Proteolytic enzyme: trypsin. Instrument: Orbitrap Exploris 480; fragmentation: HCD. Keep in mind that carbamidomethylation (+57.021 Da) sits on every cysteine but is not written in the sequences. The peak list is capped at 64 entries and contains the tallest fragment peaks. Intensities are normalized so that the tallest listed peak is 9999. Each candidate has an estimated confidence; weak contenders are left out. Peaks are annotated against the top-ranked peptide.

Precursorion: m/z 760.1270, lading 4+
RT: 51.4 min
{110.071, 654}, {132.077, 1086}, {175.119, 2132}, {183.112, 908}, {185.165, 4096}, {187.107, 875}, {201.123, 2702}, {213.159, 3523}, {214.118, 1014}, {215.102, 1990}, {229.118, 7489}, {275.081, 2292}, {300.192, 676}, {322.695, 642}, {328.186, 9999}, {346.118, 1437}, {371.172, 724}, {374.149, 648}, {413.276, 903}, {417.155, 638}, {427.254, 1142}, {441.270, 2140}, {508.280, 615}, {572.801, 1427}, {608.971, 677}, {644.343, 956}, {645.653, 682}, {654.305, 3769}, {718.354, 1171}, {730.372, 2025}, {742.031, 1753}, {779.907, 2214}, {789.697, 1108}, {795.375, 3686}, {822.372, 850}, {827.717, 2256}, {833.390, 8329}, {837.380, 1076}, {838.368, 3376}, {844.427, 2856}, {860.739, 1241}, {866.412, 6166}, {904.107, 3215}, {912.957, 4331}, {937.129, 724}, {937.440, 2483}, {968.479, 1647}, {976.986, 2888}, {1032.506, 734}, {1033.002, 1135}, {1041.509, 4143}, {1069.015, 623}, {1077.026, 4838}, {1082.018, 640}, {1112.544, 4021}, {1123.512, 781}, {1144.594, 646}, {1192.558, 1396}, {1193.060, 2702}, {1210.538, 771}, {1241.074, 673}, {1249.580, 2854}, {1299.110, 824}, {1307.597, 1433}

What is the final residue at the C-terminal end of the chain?
R, that is, arginine.

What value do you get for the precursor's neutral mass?
First m/z − 1.00728, then × 4: 3036.479 Da.

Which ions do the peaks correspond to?
y_1	175.119
y_5^2	322.695
y_8^2	508.280
y_9	1144.594
y_9^2	572.801
y_12^2	730.372
y_13^2	779.907
y_14^2	844.427
y_15^2	912.957
y_15^3	608.971
y_16^2	976.986
y_17^2	1041.509
y_18^2	1077.026
y_18^3	718.354
y_19^2	1112.544
y_19^3	742.031
y_20^2	1192.558
y_20^3	795.375
y_21^2	1249.580
y_22^2	1299.110
y_22^3	866.412
y_23^3	904.107
y_24^3	937.129
b_2	229.118
b_3	328.186
b_4	441.270
b_15^2	833.390
y_16-17^2	968.479
y_17-18^2	1032.506
y_17-17^2	1033.002
y_21-17^2	1241.074
a_2	201.123
a_3	300.192
a_4	413.276
int(VL-28)	185.165
int(VS)	187.107
int(VL)	213.159
int(VN)	214.118
int(DV)	215.102
int(NC)	275.081
int(NCA)	346.118
int(VNC)	374.149
int(NCAA)	417.155
int(DVLV)	427.254
imm. H	110.071
y_20^2 13C	1193.060

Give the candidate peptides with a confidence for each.
IDVLVNCAAEQHEVSIDEIEEARLER
Confidence in the match: 99%

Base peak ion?
The ion at m/z 328.186 is b_3, corresponding to the first 3 residues (IDV), charge 1+.

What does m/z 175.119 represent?
m/z: 175.119 | Ion: y_1 | Description: the last residue (R), charge 1+

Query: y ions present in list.
y1, y5, y8, y9, y12, y13, y14, y15, y16, y17, y18, y19, y20, y21, y22, y23 and y24.

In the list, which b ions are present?
b2, b3, b4 and b15.